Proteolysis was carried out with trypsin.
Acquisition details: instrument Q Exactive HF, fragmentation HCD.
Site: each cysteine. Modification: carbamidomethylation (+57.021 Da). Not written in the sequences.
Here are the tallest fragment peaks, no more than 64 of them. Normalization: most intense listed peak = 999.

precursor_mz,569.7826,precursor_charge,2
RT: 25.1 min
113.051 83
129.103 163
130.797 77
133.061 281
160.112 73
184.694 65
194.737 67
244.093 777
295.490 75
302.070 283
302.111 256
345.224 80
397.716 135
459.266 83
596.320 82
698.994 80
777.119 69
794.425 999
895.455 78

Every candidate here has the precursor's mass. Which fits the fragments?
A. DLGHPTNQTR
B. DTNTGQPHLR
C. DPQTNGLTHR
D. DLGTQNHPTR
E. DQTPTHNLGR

Option: E; peptide: DQTPTHNLGR. Matched b and y ions: 0 for A, 0 for B, 0 for C, 0 for D and 6 for E.

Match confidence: 0.99
Assigned peaks:
244.093 b2
345.224 y3
397.716 y7 2+
459.266 y4
596.320 y5
794.425 y7